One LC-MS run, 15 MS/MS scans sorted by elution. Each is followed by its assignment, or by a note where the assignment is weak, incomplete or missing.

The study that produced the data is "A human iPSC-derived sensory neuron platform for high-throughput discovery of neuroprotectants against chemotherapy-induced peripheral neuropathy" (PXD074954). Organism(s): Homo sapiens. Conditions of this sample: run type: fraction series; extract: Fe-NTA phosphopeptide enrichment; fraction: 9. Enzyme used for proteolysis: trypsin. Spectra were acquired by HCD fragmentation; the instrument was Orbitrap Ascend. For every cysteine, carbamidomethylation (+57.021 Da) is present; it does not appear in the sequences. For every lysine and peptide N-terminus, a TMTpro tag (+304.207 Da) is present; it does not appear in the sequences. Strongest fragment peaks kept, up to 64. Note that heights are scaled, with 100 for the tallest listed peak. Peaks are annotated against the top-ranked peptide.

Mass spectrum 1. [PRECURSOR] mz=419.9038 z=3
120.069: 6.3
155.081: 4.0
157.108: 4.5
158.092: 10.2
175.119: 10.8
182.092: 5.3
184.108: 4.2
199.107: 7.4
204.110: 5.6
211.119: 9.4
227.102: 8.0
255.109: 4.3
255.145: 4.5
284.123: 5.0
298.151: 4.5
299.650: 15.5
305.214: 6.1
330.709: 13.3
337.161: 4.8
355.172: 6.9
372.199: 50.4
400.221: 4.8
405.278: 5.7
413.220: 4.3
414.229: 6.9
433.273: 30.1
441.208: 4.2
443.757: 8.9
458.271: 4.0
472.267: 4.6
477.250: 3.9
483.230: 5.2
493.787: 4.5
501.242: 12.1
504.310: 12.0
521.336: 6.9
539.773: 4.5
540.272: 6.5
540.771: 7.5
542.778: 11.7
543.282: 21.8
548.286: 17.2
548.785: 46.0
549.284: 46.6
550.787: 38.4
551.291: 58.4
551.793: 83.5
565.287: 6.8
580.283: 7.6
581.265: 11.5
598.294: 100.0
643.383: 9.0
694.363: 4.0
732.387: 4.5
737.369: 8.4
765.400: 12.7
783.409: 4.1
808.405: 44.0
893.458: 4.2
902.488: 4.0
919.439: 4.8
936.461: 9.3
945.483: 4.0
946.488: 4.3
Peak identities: 157.108 y1-H2O | 158.092 y3^2 | 175.119 y1 | 199.107 internal-PE-CO | 227.102 internal-PE | 284.123 internal-PEG | 298.151 y3-NH3 | 299.650 y6^2 | 305.214 intact tag | 330.709 b3^2 | 355.172 y4-NH3 | 372.199 y4 | 405.278 a1 | 413.220 y8^2 | 414.229 parent-NH3^3 | 433.273 b1 | 443.757 b5^2 | 472.267 b6^2 | 483.230 y5-H2O | 501.242 y5 | 504.310 b2 | 580.283 y6-H2O | 581.265 y6-NH3 | 598.294 y6 | 643.383 b3-NH3 | 737.369 y7-NH3 | 808.405 y8-NH3
Putative peptide: QARPEGAS[-18.0106]R
Reliability: probable

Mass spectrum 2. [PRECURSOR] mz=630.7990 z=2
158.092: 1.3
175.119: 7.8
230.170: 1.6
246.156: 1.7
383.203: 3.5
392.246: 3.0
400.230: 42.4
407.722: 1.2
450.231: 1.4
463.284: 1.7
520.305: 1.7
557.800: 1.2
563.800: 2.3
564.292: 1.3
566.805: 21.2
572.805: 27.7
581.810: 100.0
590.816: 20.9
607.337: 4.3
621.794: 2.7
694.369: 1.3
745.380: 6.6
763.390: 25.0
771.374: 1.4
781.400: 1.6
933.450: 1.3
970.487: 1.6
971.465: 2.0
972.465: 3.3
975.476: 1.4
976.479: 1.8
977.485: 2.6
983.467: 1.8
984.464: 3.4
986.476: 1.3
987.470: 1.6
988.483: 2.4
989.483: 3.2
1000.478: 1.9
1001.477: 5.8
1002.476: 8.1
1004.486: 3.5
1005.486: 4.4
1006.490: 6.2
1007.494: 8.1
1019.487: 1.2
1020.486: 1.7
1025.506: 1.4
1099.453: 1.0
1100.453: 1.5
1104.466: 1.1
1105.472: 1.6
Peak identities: 158.092 y1-NH3 | 175.119 y1 | 246.156 y2 | 383.203 y4-NH3 | 392.246 b1 | 400.230 y4 | 463.284 b2 | 520.305 b3 | 581.810 parent-H3PO4^2 | 607.337 b4 | 621.794 parent-H2O^2 | 694.369 b5 | 763.390 b6-H3PO4 | 771.374 y9-H3PO4
Putative peptide: SAGSSS[+79.9663]PGAR
Reliability: secure

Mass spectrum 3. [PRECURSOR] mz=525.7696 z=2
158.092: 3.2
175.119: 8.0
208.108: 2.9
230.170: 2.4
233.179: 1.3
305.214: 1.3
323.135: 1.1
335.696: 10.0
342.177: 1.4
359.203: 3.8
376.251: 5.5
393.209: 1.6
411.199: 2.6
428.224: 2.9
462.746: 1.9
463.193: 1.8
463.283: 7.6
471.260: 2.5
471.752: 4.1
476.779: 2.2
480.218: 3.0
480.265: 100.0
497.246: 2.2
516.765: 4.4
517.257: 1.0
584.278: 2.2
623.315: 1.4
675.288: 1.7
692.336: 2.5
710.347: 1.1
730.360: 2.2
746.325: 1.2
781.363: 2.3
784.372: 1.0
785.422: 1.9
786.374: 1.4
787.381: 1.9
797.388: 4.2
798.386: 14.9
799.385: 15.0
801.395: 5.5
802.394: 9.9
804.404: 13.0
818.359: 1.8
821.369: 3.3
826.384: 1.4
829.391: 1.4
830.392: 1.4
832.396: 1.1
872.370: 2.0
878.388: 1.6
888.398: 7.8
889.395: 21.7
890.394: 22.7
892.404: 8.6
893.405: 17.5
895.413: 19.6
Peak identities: 158.092 y1-NH3 | 175.119 y1 | 305.214 intact tag | 342.177 y3-NH3 | 359.203 y3 | 376.251 b1 | 411.199 y4-NH3 | 428.224 y4 | 463.283 b2 | 516.765 parent-H2O^2 | 517.257 parent-NH3^2 | 623.315 b3 | 675.288 y6 | 692.336 b4
Putative peptide: ASCS[-18.0106]PSR
Reliability: outside chance

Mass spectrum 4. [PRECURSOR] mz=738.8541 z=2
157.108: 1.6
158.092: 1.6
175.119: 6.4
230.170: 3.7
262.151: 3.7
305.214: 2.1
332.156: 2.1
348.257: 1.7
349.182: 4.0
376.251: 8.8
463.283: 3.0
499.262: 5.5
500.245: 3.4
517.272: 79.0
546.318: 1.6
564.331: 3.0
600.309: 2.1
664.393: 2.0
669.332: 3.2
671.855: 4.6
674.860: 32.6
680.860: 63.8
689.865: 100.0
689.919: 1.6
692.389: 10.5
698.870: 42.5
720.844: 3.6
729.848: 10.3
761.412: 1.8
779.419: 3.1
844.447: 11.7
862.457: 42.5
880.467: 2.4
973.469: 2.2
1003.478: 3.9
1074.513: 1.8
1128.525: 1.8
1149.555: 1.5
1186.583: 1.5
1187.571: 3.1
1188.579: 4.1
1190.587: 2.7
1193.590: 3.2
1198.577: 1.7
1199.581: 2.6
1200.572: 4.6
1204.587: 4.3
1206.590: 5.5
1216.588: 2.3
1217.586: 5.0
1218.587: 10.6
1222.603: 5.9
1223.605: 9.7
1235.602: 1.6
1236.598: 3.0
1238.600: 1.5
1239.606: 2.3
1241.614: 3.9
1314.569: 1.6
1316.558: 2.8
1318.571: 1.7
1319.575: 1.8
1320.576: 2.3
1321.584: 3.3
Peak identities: 157.108 y1-H2O | 158.092 y1-NH3 | 175.119 y1 | 262.151 y2 | 305.214 intact tag | 332.156 y3-NH3 | 348.257 a1 | 349.182 y3 | 376.251 b1 | 463.283 b2 | 499.262 y5-H2O | 500.245 y5-NH3 | 517.272 y5 | 546.318 b3-H2O | 564.331 b3 | 600.309 y6-H3PO4 | 664.393 a4 | 689.865 parent-H3PO4^2 | 692.389 b4 | 729.848 parent-H2O^2 | 761.412 b5-H2O | 779.419 b5 | 862.457 b6-H3PO4 | 1003.478 y10-H3PO4 | 1128.525 b8
Putative peptide: ASTQST[+79.9663]PASSR
Reliability: secure

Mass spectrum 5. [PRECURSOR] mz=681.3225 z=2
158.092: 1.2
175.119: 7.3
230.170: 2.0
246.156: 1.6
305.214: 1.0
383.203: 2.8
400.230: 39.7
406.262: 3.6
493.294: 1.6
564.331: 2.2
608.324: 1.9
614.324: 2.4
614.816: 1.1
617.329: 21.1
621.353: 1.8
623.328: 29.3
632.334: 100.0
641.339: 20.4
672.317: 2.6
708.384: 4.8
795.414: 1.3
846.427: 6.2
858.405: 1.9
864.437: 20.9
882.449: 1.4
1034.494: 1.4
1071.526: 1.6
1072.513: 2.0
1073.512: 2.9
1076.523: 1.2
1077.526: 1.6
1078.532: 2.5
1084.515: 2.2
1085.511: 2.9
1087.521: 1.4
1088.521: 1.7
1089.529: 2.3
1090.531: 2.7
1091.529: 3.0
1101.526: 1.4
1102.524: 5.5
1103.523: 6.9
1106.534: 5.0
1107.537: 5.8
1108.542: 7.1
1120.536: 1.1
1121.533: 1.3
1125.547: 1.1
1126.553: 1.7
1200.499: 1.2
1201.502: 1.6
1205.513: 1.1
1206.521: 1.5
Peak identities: 158.092 y1-NH3 | 175.119 y1 | 246.156 y2 | 305.214 intact tag | 383.203 y4-NH3 | 400.230 y4 | 406.262 b1 | 493.294 b2 | 564.331 b3 | 621.353 b4 | 632.334 parent-H3PO4^2 | 672.317 parent-H2O^2 | 708.384 b5 | 795.414 b6 | 858.405 y10-H3PO4 | 864.437 b7-H3PO4
Putative peptide: TSAGSSS[+79.9663]PGAR
Reliability: secure

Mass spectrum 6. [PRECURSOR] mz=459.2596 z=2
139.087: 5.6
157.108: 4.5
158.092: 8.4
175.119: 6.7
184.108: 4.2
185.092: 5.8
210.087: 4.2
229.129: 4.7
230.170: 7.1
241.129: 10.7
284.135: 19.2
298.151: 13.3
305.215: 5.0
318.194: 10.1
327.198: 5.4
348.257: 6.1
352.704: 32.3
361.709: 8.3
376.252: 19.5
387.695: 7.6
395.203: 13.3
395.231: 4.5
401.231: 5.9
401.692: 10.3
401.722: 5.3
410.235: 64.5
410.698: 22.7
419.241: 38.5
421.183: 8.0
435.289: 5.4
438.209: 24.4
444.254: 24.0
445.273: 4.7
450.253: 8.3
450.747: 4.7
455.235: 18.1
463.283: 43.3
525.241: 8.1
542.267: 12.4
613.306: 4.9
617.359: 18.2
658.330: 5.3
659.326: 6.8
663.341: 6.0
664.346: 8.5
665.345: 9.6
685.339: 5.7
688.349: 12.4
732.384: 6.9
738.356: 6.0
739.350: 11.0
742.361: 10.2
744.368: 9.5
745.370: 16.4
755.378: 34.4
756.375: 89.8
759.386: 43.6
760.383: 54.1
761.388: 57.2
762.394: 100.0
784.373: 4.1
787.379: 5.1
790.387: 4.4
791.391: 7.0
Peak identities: 157.108 y1-H2O | 158.092 y1-NH3 | 175.119 y1 | 284.135 y3-NH3 | 305.215 intact tag | 348.257 a1 | 376.252 b1 | 435.289 a2 | 438.209 y5-NH3 | 445.273 b2-H2O | 450.253 parent-H2O^2 | 450.747 parent-NH3^2 | 455.235 y5 | 463.283 b2 | 525.241 y6-NH3 | 542.267 y6 | 617.359 b4
Putative peptide: ASPGGS[-18.0106]R
Reliability: probable

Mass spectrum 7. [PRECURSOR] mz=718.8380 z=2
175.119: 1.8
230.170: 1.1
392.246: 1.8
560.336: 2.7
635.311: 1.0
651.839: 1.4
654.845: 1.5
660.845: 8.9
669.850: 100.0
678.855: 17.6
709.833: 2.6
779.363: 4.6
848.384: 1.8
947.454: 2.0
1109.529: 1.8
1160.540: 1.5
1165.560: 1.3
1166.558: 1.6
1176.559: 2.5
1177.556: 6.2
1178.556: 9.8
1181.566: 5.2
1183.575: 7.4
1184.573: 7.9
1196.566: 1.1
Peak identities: 175.119 y1 | 392.246 b1 | 560.336 b3-H3PO4 | 635.311 y7 | 669.850 parent-H3PO4^2 | 709.833 parent-H2O^2 | 779.363 y9 | 848.384 y10-H3PO4 | 947.454 y11-H3PO4
Putative peptide: SVS[+79.9663]GSGSTAGSR
Reliability: probable

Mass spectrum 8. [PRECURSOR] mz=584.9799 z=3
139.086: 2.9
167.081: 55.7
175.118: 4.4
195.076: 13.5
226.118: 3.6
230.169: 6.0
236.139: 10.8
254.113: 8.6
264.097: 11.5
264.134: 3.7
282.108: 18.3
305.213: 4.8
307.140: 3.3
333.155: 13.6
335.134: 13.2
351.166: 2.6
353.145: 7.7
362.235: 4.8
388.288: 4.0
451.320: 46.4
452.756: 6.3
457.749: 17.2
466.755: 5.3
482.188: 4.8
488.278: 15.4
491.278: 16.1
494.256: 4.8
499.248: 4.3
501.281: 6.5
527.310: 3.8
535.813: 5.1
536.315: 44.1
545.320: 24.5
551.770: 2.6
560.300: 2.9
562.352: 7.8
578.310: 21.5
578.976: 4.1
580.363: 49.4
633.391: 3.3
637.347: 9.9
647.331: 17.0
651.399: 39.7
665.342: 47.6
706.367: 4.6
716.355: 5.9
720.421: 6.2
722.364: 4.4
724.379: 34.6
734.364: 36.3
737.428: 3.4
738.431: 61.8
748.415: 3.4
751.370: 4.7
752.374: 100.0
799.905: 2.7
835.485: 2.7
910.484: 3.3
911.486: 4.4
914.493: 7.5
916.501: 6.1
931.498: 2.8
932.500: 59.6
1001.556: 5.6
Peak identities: 139.086 internal-PS[-18.0106]-CO | 167.081 internal-PS[-18.0106] | 254.113 internal-SPS[-18.0106] | 264.134 internal-PS[-18.0106]P | 305.213 intact tag | 351.166 internal-SPS[-18.0106]P | 362.235 b1 | 451.320 y1 | 452.756 y6^2 | 491.278 b2 | 501.281 y7^2 | 560.300 b3-H2O | 562.352 y2-H2O | 578.310 b3 | 578.976 parent-H2O^3 | 580.363 y2 | 633.391 y3-H2O | 637.347 a4 | 647.331 b4-H2O | 651.399 y3 | 665.342 b4 | 720.421 y4-H2O | 724.379 a5 | 734.364 b5-H2O | 738.431 y4 | 752.374 b5 | 835.485 y5 | 1001.556 y7
Putative peptide: GESSSPS[-18.0106]PSAEK
Reliability: probable

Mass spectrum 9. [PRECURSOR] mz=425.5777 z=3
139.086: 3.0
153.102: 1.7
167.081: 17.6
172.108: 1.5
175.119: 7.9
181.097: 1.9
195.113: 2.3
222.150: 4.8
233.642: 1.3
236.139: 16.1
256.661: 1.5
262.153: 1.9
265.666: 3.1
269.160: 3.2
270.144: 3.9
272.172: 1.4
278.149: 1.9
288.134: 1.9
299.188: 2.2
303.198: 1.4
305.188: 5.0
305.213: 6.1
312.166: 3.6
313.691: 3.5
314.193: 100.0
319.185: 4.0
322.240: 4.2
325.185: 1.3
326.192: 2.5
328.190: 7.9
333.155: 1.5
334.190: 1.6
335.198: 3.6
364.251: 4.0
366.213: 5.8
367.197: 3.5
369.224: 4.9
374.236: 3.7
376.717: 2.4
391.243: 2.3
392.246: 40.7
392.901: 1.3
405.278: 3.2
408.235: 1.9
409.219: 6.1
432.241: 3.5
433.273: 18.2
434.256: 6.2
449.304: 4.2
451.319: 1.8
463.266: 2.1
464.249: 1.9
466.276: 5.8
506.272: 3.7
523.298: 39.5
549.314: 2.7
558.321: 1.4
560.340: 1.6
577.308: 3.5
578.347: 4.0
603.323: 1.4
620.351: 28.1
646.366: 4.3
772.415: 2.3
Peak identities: 175.119 y1 | 262.153 y5^2 | 305.213 intact tag | 312.166 y3-NH3 | 364.251 a1 | 392.246 b1 | 408.235 y4-H2O | 409.219 y4-NH3 | 506.272 y5-NH3 | 523.298 y5 | 558.321 b3 | 603.323 y6-NH3 | 620.351 y6
Putative peptide: SPS[-18.0106]PPPPPGR
Reliability: favoured
Also possible: S[-18.0106]PSPPPPPGR, outside chance

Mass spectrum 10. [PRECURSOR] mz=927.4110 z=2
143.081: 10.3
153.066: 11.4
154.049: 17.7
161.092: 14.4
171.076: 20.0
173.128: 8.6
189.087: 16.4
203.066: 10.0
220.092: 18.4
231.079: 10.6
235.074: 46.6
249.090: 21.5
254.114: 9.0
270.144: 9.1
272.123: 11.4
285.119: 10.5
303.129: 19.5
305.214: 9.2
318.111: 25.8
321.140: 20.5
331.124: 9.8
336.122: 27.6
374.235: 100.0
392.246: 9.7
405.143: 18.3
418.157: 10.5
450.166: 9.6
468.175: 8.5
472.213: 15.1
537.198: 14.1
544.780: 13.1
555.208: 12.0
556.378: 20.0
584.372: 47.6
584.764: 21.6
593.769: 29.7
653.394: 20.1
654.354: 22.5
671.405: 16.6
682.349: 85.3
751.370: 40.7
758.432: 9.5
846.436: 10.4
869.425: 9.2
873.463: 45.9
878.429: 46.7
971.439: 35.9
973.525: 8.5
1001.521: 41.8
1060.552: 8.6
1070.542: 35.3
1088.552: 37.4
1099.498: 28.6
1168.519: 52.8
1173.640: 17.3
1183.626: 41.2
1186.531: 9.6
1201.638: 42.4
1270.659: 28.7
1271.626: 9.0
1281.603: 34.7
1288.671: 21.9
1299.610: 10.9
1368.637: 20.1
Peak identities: 161.092 internal-TS-CO | 171.076 internal-TS-H2O | 189.087 internal-TS | 203.066 y2-NH3 | 220.092 y2 | 231.079 internal-M[+15.9949]T-H2O | 235.074 internal-SM[+15.9949] | 249.090 internal-M[+15.9949]T | 303.129 y3-H2O | 305.214 intact tag | 318.111 internal-SM[+15.9949]T-H2O | 321.140 y3 | 331.124 internal-SDQ | 336.122 internal-SM[+15.9949]T | 418.157 internal-SSDQ | 450.166 y4-H2O | 468.175 y4 | 472.213 b1 | 537.198 y5-H2O | 555.208 y5 | 584.372 b3-H3PO4 | 654.354 a3 | 671.405 b4-H3PO4 | 682.349 b3 | 751.370 b4-H2O | 758.432 b5-H3PO4 | 873.463 b6-H3PO4 | 878.429 parent-H3PO4^2 | 971.439 b6 | 1001.521 b7-H3PO4 | 1088.552 b8-H3PO4 | 1099.498 b7 | 1168.519 b8-H2O | 1186.531 b8 | 1201.638 b9-H3PO4 | 1271.626 a9 | 1281.603 b9-H2O | 1288.671 b10-H3PO4 | 1299.610 b9 | 1368.637 b10-H2O
Putative peptide: S[+79.9663]PISSDQSLSM[+15.9949]TSN
Reliability: secure

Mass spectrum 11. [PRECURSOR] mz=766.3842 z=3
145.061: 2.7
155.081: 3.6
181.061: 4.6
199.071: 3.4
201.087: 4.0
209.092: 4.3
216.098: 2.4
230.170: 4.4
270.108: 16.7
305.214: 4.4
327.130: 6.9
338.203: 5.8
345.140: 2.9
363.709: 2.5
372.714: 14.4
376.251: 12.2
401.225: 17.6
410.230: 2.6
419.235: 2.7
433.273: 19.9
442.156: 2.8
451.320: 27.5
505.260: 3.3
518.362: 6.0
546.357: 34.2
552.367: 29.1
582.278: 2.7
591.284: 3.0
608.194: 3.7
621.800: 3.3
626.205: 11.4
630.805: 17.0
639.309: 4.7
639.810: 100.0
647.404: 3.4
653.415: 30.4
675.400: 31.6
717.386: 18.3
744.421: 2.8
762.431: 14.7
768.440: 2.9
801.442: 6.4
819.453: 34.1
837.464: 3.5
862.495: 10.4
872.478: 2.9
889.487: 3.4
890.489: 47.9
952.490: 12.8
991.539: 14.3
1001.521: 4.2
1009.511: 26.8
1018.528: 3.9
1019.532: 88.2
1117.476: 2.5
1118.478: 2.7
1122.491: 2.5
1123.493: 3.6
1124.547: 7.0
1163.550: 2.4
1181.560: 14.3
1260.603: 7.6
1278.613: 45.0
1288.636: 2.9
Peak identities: 145.061 internal-SG | 155.081 internal-PG | 201.087 internal-AE | 216.098 internal-SGA | 270.108 internal-PGD | 305.214 intact tag | 327.130 internal-PGDG | 345.140 internal-ESGA | 376.251 b1 | 410.230 y5-H2O^2 | 419.235 y5^2 | 433.273 b2 | 442.156 internal-PGDGD | 451.320 y1 | 505.260 y7^2 | 518.362 a3 | 546.357 b3 | 552.367 y2 | 582.278 y9-H2O^2 | 591.284 y9^2 | 630.805 y10-H2O^2 | 639.810 y10^2 | 647.404 a4 | 653.415 y3 | 675.400 b4 | 744.421 b5-H2O | 762.431 b5 | 768.440 y4 | 801.442 b6-H2O | 819.453 b6 | 837.464 y5 | 862.495 a7 | 872.478 b7-H2O | 890.489 b7 | 952.490 y6 | 991.539 a8 | 1001.521 b8-H2O | 1009.511 y7 | 1019.532 b8 | 1124.547 y8 | 1163.550 y9-H2O | 1181.560 y9 | 1260.603 y10-H2O | 1278.613 y10 | 1288.636 b11
Putative peptide: AGLESGAEPGDGDS[-18.0106]DTTK
Reliability: probable

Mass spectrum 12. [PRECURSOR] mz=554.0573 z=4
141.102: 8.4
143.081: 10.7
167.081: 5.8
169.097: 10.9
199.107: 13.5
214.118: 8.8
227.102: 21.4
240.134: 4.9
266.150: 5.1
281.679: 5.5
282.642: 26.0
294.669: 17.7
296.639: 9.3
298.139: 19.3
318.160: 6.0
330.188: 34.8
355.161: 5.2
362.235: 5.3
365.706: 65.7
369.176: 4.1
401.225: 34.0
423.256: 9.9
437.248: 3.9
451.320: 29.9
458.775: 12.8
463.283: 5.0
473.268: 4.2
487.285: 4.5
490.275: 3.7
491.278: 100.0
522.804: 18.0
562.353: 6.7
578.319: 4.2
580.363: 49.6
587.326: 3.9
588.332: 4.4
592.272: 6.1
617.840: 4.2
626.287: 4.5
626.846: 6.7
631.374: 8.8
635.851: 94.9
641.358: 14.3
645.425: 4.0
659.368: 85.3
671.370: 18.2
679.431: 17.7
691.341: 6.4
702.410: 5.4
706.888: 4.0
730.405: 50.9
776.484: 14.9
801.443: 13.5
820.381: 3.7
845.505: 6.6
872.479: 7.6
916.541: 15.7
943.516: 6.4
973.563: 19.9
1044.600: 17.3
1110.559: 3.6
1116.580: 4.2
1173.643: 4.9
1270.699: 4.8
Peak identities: 141.102 internal-PA-CO | 143.081 internal-AA | 167.081 internal-S[-18.0106]P | 169.097 internal-PA | 199.107 internal-EP-CO | 214.118 internal-AAA | 227.102 internal-EP | 240.134 internal-PAA | 266.150 internal-S[-18.0106]PV | 281.679 y2-H2O^2 | 298.139 internal-EPA | 355.161 internal-PEAG | 362.235 b1 | 369.176 internal-EPAA | 423.256 y5^2 | 451.320 y1 | 458.775 y6^2 | 463.283 a2 | 473.268 b2-H2O | 487.285 y7^2 | 491.278 b2 | 522.804 y8^2 | 562.353 y2-H2O | 578.319 y9-H2O^2 | 580.363 y2 | 587.326 y9^2 | 588.332 b3 | 626.846 y10-H2O^2 | 631.374 a4 | 635.851 y10^2 | 641.358 b4-H2O | 659.368 b4 | 671.370 y11^2 | 679.431 y3 | 702.410 a5 | 706.888 y12^2 | 730.405 b5 | 776.484 y4 | 801.443 b6 | 845.505 y5 | 872.479 b7 | 916.541 y6 | 943.516 b8 | 973.563 y7 | 1044.600 y8 | 1173.643 y9 | 1270.699 y10
Putative peptide: GEPAAAAAPEAGAS[-18.0106]PVEK
Reliability: probable

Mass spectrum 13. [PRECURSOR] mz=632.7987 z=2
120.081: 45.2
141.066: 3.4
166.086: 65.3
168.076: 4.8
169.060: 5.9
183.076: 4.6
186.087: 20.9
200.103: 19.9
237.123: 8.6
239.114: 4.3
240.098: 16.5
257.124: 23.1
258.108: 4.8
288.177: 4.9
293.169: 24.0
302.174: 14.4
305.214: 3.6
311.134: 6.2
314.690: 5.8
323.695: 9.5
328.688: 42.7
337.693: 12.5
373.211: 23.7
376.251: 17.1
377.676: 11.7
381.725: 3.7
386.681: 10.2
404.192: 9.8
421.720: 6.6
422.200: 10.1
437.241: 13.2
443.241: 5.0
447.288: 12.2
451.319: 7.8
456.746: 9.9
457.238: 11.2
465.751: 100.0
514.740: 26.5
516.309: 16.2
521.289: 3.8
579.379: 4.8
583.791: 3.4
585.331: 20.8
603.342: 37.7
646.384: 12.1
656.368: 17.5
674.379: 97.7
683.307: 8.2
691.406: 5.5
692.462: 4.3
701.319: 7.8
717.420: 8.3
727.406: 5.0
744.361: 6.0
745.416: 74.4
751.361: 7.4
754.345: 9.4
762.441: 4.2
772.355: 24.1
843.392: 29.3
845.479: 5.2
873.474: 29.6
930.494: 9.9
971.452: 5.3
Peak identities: 120.081 imm F | 166.086 y1 | 186.087 internal-QG | 200.103 internal-AQ | 237.123 y2 | 257.124 internal-AQG | 305.214 intact tag | 376.251 b1 | 404.192 y4-H2O | 422.200 y4 | 447.288 b2 | 516.309 b3-H3PO4 | 603.342 b4-H3PO4 | 674.379 b5-H3PO4 | 683.307 b4-H2O | 701.319 b4 | 744.361 a5 | 745.416 b6-H3PO4 | 754.345 b5-H2O | 772.355 b5 | 843.392 b6 | 873.474 b7-H3PO4 | 930.494 b8-H3PO4 | 971.452 b7
Putative peptide: AAS[+79.9663]SAAQGAF
Reliability: secure

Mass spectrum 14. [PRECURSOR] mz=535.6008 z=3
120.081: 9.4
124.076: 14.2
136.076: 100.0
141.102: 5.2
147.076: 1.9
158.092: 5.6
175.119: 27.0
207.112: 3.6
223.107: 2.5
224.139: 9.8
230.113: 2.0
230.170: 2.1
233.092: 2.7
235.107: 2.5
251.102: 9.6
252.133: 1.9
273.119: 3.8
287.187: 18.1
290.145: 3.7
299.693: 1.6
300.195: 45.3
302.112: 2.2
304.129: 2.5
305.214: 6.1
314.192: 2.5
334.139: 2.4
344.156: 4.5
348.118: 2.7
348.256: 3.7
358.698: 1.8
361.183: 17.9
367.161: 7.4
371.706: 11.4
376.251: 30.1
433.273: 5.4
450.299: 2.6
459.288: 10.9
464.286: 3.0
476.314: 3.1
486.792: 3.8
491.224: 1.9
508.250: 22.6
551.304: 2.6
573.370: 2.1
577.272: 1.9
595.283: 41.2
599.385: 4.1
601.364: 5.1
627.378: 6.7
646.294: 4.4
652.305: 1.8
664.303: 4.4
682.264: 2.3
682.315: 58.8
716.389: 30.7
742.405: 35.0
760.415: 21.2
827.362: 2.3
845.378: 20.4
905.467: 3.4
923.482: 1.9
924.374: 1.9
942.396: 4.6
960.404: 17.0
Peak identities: 120.081 imm F | 136.076 imm Y | 158.092 y1-NH3 | 175.119 y1 | 207.112 internal-SF-CO | 223.107 internal-YS-CO | 233.092 internal-YS-H2O | 235.107 internal-SF | 251.102 internal-YS | 273.119 y2-NH3 | 290.145 y2 | 305.214 intact tag | 334.139 internal-FAD | 344.156 y3-NH3 | 348.256 a1 | 361.183 y3 | 376.251 b1 | 459.288 b2 | 491.224 y4-NH3 | 508.250 y4 | 577.272 y5-H2O | 595.283 y5 | 627.378 b4-H2O | 664.303 y6-H2O | 682.315 y6 | 742.405 b5-H2O | 760.415 b5 | 827.362 y7-H2O | 845.378 y7 | 905.467 b6-H2O | 923.482 b6 | 942.396 y8-H2O | 960.404 y8
Putative peptide: AT[-18.0106]SVDYSSFADR
Reliability: uncertain
Also possible: ATS[-18.0106]VDYSSFADR, outside chance

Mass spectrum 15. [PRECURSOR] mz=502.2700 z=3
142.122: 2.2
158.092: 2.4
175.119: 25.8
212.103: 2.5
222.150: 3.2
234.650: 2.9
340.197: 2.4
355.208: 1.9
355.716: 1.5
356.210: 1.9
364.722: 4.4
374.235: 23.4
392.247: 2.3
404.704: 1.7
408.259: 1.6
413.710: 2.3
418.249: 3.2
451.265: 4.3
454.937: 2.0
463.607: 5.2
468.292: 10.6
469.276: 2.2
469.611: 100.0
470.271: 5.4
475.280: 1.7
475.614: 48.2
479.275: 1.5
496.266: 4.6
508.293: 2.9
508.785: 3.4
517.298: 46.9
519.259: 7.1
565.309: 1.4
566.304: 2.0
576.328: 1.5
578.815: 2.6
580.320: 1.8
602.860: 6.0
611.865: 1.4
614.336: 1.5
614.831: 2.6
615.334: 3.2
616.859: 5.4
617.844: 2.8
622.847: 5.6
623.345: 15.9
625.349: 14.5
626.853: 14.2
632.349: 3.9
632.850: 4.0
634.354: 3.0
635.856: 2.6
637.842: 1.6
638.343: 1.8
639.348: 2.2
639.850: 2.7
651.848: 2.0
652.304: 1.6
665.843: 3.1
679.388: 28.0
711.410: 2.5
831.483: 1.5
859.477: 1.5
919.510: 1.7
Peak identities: 158.092 y1-NH3 | 175.119 y1 | 212.103 internal-PN | 234.650 y4^2 | 340.197 y6^2 | 355.208 internal-PTR | 364.722 b4-H3PO4^2 | 404.704 b4-H2O^2 | 413.710 b4^2 | 418.249 y7^2 | 451.265 y4-NH3 | 468.292 y4 | 469.611 parent-H3PO4^3 | 470.271 b6-H3PO4^2 | 496.266 parent-H2O^3 | 508.293 y9-H2O^2 | 508.785 y9-NH3^2 | 517.298 y9^2 | 519.259 b6^2 | 565.309 y5-NH3 | 566.304 internal-PTRPN | 616.859 b9-H3PO4^2 | 652.304 b3-H2O | 665.843 b9^2 | 679.388 y6 | 919.510 y8-NH3
Putative peptide: S[+79.9663]PTRPNPPVR
Reliability: secure